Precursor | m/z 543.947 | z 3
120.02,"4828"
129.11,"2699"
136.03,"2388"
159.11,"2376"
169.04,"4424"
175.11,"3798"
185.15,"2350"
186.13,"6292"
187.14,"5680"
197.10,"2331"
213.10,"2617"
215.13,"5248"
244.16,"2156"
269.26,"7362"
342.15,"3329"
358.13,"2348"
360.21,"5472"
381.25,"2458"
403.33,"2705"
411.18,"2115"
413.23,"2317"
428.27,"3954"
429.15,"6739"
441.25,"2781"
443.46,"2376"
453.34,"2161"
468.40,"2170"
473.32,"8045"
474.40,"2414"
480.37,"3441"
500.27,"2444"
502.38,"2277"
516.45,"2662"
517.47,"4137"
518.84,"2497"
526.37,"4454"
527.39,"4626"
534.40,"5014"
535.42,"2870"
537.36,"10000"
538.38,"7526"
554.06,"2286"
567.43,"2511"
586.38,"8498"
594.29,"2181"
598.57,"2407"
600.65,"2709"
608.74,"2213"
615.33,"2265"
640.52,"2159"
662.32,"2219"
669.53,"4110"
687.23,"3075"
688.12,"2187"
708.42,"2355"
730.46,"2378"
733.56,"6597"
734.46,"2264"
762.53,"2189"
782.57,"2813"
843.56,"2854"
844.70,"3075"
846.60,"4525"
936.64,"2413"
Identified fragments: 175.11 y(1); 360.21 y(3); 473.32 y(4); 586.38 y(5); 733.56 y(6); 846.60 y(7); 687.23 y(12)^2; 186.13 b(2); 169.04 b(2)-NH3; 441.25 a(5); 474.40 y(4) isotope; 734.46 y(6) isotope
Potential peptides:
- ANAPDESVLM(ox)LLNAR [confident, 99%]
Monoisotopic mass: 1628.8192 Da
Bond coverage: 8 of 14
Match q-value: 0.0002
Protein's organism: Toxoplasma gondii
Neutral mass: 1628.819 Da

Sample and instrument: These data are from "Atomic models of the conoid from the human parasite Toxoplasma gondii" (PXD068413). Species: Toxoplasma gondii. The digest was prepared with trypsin. The instrument in this experiment was Orbitrap Eclipse. Fragment masses are of low resolution, good to about 0.5 m/z.